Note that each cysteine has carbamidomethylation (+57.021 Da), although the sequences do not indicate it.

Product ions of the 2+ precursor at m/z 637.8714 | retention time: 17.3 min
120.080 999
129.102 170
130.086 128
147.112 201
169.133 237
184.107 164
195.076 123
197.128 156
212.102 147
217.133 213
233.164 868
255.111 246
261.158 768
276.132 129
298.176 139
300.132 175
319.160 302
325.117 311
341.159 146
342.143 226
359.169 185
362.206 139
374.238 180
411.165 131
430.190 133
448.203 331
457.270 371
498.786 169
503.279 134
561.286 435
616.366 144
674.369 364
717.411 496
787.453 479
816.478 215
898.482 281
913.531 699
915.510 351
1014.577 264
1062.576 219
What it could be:
#1 FLTPVTLELGGK, probability 99%
Calculated monoisotopic mass: 1273.7282 Da | Precursor error: +0.0 ppm | Explained intensity: 56% | Backbone bonds with an ion: 9 of 11 | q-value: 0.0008 | From protein: Aldehyde dehydrogenase family 3 comG (comG, Q54DG1) | Residues: 211-222
Peaks accounted for: 120.080 -> F immonium, 129.102 -> y(1)-H2O, 130.086 -> y(1)-NH3, 147.112 -> y(1), 169.133 -> int PV-CO, 197.128 -> int PV, 233.164 -> a(2), 261.158 -> b(2), 298.176 -> int TPV, 362.206 -> b(3), 374.238 -> y(4), 457.270 -> y(9)++, 498.786 -> y(10)-H2O++, 503.279 -> y(5), 616.366 -> y(6), 717.411 -> y(7), 816.478 -> y(8), 913.531 -> y(9), 1014.577 -> b(9)
Further peaks fit a co-eluting peptide: NPFQLIIEGDK (2+, m/z 637.34): 212.102 -> b(2), 319.160 -> y(3), 359.169 -> b(3), 448.203 -> y(4), 561.286 -> y(5), 674.369 -> y(6), 787.453 -> y(7), 915.510 -> y(8), 1062.576 -> y(9)

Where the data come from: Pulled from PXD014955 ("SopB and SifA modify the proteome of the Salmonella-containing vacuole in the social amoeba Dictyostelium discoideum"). The study covers Dictyostelium discoideum and Salmonella enterica subsp. enterica serovar Typhimurium str. 14028S. The study asks how the Salmonella Typhimurium effectors SopB and SifA remodel the Salmonella-containing vacuole in the amoeba Dictyostelium discoideum. Fractions enriched in the vacuoles were isolated from amoebae infected with wild-type, sopB or sifA bacteria and analysed by gel-fractionated shotgun proteomics. Sample conditions: fraction: gel slice 5. Proteins were subjected to digestion with trypsin. Spectra from Q Exactive, fragmentation method HCD.